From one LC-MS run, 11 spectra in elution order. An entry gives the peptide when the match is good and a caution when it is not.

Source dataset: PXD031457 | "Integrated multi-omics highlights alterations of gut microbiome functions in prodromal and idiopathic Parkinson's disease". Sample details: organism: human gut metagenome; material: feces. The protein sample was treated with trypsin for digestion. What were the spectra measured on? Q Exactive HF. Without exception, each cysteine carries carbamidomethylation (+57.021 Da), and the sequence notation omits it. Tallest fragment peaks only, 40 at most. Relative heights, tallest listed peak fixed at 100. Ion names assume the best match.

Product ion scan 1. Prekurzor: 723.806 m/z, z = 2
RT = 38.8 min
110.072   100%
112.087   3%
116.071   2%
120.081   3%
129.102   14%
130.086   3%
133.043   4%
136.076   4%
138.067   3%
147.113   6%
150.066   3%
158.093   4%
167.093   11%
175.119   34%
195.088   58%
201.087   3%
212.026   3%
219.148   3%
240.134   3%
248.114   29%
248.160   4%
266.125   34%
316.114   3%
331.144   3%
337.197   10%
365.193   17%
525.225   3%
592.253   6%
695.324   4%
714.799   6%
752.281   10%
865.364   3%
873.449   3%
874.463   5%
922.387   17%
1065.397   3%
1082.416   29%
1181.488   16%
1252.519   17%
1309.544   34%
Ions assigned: y1 +R at 175.119, y5 at 592.253, y6 +C at 752.281, y7 +L at 865.364, y8 +G at 922.387, y9 +C at 1082.416, y10 +V at 1181.488, y11 +A at 1252.519, y12 +G at 1309.544, b2 +HG at 195.088, b3 +A at 266.125, b4 +V at 365.193, b5 +C at 525.225, b7 +GL at 695.324, y1-NH3 at 158.093, y9-NH3 at 1065.397, b3-H2O at 248.114, a2 at 167.093, a4 at 337.197, prec-H2O²⁺ at 714.799, int(AVC) at 331.144, imm H at 110.072, imm R-NH3 at 112.087, imm C(cam) at 133.043
Putative IDs:
  HGAVCGLCGNMDR [0.99]
Calculated mass: 1445.5962 Da; Matched intensity: 88%; Specificity: one end was not made by the enzyme

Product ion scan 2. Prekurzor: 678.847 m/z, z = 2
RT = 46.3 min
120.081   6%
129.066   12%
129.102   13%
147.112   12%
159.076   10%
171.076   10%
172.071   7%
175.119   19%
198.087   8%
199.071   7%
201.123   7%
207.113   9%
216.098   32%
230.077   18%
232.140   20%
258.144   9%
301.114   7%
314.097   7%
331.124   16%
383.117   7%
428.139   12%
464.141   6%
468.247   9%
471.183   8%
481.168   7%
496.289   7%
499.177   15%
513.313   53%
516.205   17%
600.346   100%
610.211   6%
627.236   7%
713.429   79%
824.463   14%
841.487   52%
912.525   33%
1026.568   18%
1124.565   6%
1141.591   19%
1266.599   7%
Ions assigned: y1 +K at 147.112, y4 +SFS at 468.247, b2 +TG at 159.076, b3 +V at 258.144, y1-H2O at 129.102, imm F at 120.081
Putative IDs:
  TGVTNTTNVSFSK isolated at M+1 [0.65]
  QSDMDKTKYIK [0.10]

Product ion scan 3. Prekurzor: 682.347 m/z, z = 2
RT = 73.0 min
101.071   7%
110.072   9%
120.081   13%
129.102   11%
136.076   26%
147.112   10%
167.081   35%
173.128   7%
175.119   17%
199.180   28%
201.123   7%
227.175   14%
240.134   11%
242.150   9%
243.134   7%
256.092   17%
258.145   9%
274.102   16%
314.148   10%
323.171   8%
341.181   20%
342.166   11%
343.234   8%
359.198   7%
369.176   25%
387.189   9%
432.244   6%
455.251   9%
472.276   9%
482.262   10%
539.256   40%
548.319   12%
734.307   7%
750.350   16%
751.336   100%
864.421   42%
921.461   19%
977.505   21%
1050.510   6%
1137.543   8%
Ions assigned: y1 +R at 175.119, y4 +YNS at 539.256, y6 +PN(deam) at 751.336, y7 +L at 864.421, y8 +L at 977.505, b3 +EGS at 274.102, b4 +L at 387.189, y6-NH3 at 734.307, b3-H2O at 256.092, b4-H2O at 369.176, b5-H2O at 482.262, int(SL-CO) at 173.128, int(LL-CO) at 199.180, int(SL) at 201.123, int(LL) at 227.175, int(GSL-H2O) at 240.134, int(GSL) at 258.145, imm Y at 136.076
Putative IDs:
  EGSLLLPN(deam)YNSR [0.98]
Calculated mass: 1362.6779 Da; Matched intensity: 62%

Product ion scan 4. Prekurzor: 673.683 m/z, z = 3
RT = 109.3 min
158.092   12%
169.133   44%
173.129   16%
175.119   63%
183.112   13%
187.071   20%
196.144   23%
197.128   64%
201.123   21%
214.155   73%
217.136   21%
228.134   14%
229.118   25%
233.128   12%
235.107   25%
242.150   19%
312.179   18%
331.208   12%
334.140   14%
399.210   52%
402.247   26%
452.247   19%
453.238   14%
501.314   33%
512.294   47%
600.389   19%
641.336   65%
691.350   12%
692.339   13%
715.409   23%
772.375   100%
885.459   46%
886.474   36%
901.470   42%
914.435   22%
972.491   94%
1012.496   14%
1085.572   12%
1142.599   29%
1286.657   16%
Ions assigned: y1 +R at 175.119, y2 +H at 312.179, y3 +S at 399.210, y4 +I at 512.294, y5 +E at 641.336, y6 +M at 772.375, y7 +L at 885.459, y8 +S at 972.491, y9 +L at 1085.572, y10 +G at 1142.599, y12 +GS at 1286.657, b2 +QI at 242.150, y1-NH3 at 158.092, y13-NH3²⁺ at 692.339, b4-H2O at 452.247, b4-NH3 at 453.238, b9-H2O at 914.435, a2 at 214.155, int(LS-CO) at 173.129, int(LS-H2O) at 183.112, int(LS) at 201.123, int(LD) at 229.118
Putative IDs:
  QILDFNGSGLSLMEISHR isolated at M+2 [0.90]
Calculated mass: 2016.0099 Da; Matched intensity: 63%

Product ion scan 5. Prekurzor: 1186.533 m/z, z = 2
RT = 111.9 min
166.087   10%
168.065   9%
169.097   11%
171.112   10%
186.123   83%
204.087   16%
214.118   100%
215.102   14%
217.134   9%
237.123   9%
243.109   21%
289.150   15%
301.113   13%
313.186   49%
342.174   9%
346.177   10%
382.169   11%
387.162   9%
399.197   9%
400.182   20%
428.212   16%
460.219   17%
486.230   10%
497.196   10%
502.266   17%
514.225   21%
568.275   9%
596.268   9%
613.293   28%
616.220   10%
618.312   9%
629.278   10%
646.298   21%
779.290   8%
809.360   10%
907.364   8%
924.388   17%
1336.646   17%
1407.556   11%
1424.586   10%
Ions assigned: y1 +F at 166.087, y2 +A at 237.123, b2 +NV at 214.118, b3 +V at 313.186, b4 +D at 428.212, b6 +GQ at 613.293, b6-NH3 at 596.268, a2 at 186.123, int(VA) at 171.112, int(VD) at 215.102, int(NQ) at 243.109, int(DGQ) at 301.113, int(NQV) at 342.174, int(PFT) at 346.177, int(GSNQ) at 387.162, int(VDGQ) at 400.182, int(PFTN) at 460.219, int(PFTNW) at 646.298, int(PFTNWY) at 809.360
Putative IDs:
  NVVDGQPFTNWYDNGSNQVAF [0.90]
Calculated mass: 2371.0505 Da; Matched intensity: 65%; Specificity: one end was not made by the enzyme

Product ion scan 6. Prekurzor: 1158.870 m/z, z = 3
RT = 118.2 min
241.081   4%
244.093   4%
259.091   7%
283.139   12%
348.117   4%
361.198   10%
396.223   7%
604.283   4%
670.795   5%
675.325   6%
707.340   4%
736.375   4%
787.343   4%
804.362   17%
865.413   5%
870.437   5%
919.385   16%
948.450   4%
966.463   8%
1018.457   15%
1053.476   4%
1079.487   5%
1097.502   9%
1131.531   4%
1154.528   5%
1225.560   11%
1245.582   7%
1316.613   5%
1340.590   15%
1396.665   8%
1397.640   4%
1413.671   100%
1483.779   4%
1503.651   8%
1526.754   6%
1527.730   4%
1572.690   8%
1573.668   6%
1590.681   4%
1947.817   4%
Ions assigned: y2 +WR at 361.198, y4 +NE at 604.283, y5 +A at 675.325, y6 +E at 804.362, y7 +D at 919.385, y8 +V at 1018.457, y9 +L at 1131.531, y10 +N at 1245.582, y11 +A at 1316.613, y12 +P at 1413.671, y12²⁺ at 707.340, y13 +I at 1526.754, b6 at 736.375, b7 +E at 865.413, b8 +T at 966.463, b9 +M at 1097.502, b10 +G at 1154.528, b11 +A at 1225.560, b12 +D at 1340.590, b12²⁺ at 670.795, b13 +Y at 1503.651, b14 +S at 1590.681, b17 +VEE at 1947.817, b19²⁺ +IP at 1079.487, y6-NH3 at 787.343, b8-H2O at 948.450, b14-H2O at 1572.690, int(EE-H2O) at 241.081, int(NE) at 244.093, int(EE) at 259.091, int(PAN) at 283.139, int(IPAN) at 396.223
Putative IDs:
  AILWHDETMGADYSVEEIPANLVDEANEWR isolated at M+1 [0.99]
Calculated mass: 3472.5881 Da; Matched intensity: 89%

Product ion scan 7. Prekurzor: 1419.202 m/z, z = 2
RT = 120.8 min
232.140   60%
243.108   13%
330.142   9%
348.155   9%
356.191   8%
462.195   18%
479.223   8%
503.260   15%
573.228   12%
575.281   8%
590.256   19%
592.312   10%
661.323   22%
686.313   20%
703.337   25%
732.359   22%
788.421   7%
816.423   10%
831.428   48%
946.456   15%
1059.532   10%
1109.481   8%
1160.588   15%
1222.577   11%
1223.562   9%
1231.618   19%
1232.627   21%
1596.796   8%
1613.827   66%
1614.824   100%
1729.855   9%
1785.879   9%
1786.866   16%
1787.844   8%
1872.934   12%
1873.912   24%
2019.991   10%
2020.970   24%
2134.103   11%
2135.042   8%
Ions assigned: y2 +GR at 232.140, y5 +GVD at 503.260, y7 +GT at 661.323, y8 +A at 732.359, y9 +V at 831.428, y10 +D at 946.456, y11 +L at 1059.532, y12 +T at 1160.588, y13 +A at 1231.618, y16 +PVW at 1613.827, y18 +GD at 1785.879, y19 +S at 1872.934, y20 +F at 2019.991, b5 at 575.281, b6 +Q at 703.337, b7 +L at 816.423, b11 at 1222.577, y3-NH3 at 330.142, y16-NH3 at 1596.796, b6-NH3 at 686.313, int(NQ) at 243.108, int(PSY) at 348.155, int(NQL) at 356.191, int(PSYN) at 462.195, int(PSYNQ) at 590.256, y13 13C at 1232.627, y16 13C at 1614.824
Putative IDs:
  IPSYNQLFSGDPVWATLDVAGTGVDGR isolated at M+2 [0.99]
Calculated mass: 2834.3875 Da; Matched intensity: 80%

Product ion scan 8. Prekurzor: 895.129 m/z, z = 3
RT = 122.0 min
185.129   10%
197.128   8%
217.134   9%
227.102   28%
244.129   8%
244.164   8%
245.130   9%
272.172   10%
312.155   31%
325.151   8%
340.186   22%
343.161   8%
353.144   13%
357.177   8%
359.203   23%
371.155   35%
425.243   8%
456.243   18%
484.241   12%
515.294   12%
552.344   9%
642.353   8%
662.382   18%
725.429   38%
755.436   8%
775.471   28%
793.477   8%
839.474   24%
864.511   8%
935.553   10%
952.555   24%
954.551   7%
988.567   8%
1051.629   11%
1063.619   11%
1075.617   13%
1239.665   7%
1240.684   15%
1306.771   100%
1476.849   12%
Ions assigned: y3 +PSR at 359.203, y5 +GV at 515.294, y7 +PL at 725.429, y8 +N at 839.474, y9 +L at 952.555, y10 +V at 1051.629, int(PVD) at 312.155, int(LADG) at 357.177, int(DGTP) at 371.155
Putative IDs:
  QEDMPFLADGTPVDIVLNPLGVPSR isolated at M+3 [0.90]
Calculated mass: 2679.3578 Da; Matched intensity: 31%

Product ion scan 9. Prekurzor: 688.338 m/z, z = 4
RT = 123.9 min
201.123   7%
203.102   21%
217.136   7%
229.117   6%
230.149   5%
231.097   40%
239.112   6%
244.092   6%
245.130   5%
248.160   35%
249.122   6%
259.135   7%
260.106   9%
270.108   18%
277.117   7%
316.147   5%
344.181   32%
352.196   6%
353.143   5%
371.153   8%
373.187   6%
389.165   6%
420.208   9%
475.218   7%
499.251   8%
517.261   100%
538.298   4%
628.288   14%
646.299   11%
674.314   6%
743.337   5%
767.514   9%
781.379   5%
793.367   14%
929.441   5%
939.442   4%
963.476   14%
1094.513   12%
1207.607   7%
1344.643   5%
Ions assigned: y2 +TK at 248.160, y4 +GD at 420.208, y5 +P at 517.261, y5²⁺ at 259.135, y6 +E at 646.299, y7 +F at 793.367, y9 +GL at 963.476, y10 +M at 1094.513, y11 +L at 1207.607, y12 +H at 1344.643, b2 +TE at 231.097, b3 +L at 344.181, b4 +M at 475.218, b6 +QA at 674.314, y2-H2O at 230.149, y5-H2O at 499.251, y6-H2O at 628.288, y17-NH3²⁺ at 929.441, b7-H2O at 743.337, a2 at 203.102, int(SL) at 201.123, int(LM-CO) at 217.136, int(LD) at 229.117, int(TH) at 239.112, int(DQ) at 244.092, int(LM) at 245.130, int(FE-CO) at 249.122, int(MQ) at 260.106, int(PGD) at 270.108, int(FE) at 277.117, int(SLD) at 316.147, int(THL) at 352.196, int(PGDT) at 371.153, int(LMQ) at 373.187
Putative IDs:
  TELMQASLDQSVTHLMGLFEPGDTK isolated at M+2 [0.99]
Calculated mass: 2747.3146 Da; Matched intensity: 93%

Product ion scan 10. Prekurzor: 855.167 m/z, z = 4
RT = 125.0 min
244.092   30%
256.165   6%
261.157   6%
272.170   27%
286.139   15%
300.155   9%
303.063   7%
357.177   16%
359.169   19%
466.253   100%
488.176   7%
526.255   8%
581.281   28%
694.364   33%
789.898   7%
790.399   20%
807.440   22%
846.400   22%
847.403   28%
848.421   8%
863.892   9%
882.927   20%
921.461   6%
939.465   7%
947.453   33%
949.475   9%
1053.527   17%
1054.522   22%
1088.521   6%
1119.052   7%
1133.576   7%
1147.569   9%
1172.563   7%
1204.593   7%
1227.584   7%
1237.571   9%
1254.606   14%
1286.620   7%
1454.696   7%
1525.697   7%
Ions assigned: y4 at 466.253, y5 +D at 581.281, y6 +L at 694.364, y7 +I at 807.440, y11 at 1254.606, y15²⁺ at 863.892, b18²⁺ at 949.475, y10-CH4SO at 1133.576, y11-NH3 at 1237.571, y13-CH4SO at 1454.696, y22-H2O²⁺ at 1227.584, int(GVV) at 256.165, int(VEG) at 286.139, int(EGL) at 300.155, int(LQD) at 357.177
Putative IDs:
  ALQDNFGVVEGLMTTIHAYTGDQM(ox)ILDGPHR isolated at M+2 [0.50]
  ALQDN(deam)FGVVEGLMTTIHAYTGDQM(ox)ILDGPHR isolated at M+1 [0.05]

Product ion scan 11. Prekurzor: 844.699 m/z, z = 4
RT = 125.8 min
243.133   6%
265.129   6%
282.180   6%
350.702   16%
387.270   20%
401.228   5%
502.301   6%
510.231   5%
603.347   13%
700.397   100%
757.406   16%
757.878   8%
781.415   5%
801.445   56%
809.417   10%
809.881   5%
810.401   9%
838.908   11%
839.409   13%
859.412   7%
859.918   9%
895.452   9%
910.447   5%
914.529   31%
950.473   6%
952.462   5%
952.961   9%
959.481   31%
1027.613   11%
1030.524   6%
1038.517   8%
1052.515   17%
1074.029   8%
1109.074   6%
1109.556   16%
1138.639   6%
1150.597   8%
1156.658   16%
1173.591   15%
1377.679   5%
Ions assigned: y3 +VLR at 387.270, y4 +D at 502.301, y5 +T at 603.347, y6 +P at 700.397, y6²⁺ at 350.702, y7 +T at 801.445, y7²⁺ at 401.228, y8 +L at 914.529, y9 +L at 1027.613, y10 +E at 1156.658, b8 at 809.417, b11 +PML at 1150.597, b15²⁺ at 838.908, b16²⁺ +I at 895.452, b17²⁺ +Q at 959.481, b18²⁺ +W at 1052.515, b19²⁺ +I at 1109.074, b20²⁺ +E at 1173.591, y10-H2O at 1138.639, b3-H2O at 282.180, b17-H2O²⁺ at 950.473, a8 at 781.415, int(IE) at 243.133, b15²⁺ 13C at 839.409
Putative IDs:
  VTVGSVEHPMLPEHYIQWIELLTPTDVLR isolated at M+3 [0.99]
Calculated mass: 3371.7588 Da; Matched intensity: 77%